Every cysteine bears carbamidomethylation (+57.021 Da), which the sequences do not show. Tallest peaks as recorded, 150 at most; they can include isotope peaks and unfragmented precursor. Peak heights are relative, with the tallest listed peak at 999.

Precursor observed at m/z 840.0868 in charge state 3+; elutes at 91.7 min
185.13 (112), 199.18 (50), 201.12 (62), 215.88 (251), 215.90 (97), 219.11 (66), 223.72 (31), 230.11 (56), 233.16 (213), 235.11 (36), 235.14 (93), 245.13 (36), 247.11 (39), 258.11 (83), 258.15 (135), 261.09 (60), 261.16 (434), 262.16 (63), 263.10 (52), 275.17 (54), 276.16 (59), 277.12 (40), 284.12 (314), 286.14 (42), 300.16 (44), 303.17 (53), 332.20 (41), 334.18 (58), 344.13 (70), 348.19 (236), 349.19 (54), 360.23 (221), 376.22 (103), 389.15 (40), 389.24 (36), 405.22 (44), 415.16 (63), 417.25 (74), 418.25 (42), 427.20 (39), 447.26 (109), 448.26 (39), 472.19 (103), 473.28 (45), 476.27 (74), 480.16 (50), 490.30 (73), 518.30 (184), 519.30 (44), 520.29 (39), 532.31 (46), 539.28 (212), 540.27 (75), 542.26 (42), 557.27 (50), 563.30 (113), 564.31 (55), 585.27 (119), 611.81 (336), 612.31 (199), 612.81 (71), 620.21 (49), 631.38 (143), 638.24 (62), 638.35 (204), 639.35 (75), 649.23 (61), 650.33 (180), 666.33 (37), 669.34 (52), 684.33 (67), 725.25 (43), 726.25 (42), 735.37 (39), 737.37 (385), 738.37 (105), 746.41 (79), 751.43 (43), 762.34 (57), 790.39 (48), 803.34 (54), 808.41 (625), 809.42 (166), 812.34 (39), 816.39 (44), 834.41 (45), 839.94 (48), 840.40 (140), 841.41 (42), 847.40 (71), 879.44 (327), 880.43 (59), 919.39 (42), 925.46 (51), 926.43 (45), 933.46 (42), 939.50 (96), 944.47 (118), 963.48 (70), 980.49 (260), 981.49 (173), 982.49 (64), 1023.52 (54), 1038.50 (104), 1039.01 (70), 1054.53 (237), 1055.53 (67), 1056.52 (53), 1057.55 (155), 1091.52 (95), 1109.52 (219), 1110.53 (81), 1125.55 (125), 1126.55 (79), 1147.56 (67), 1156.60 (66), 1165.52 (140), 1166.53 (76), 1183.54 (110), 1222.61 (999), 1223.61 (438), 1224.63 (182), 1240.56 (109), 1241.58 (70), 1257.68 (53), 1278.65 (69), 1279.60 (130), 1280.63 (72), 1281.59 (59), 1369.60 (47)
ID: IFVVGTCGFDSIPADMGIVYTQK [0.99]
Modified residues: only the fixed ones
Formula: C114H176N26O34S2
Calculated monoisotopic mass: 2517.2284 Da
Intensity explained: 38%
Bond coverage: 13 of 22
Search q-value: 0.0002
Peak identities:
1222.61  y11
1223.61  y11 iso1
261.16  b2
611.81  y11²⁺
284.12  internal PAD
1054.53  y9
360.23  b3
233.16  a2
539.28  y4
638.35  y5
612.31  y11²⁺ iso1
1165.52  b11-H2O
258.15  y2-NH3
1125.55  y10
585.27  internal PADMGI
1183.54  b11
376.22  y3
472.19  internal PADMG
939.50  y8
1126.55  y10 iso1
1166.53  b11-H2O iso1
639.35  y5 iso1
612.81  y11²⁺ iso2
963.48  b9-H2O
1055.53  y9 iso1
262.16  b2 iso1
415.16  internal PADM
275.17  y2
834.41  b8
751.43  y6

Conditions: Enzyme used for proteolysis: trypsin. Instrument: Q Exactive HF-X (fragmentation by HCD).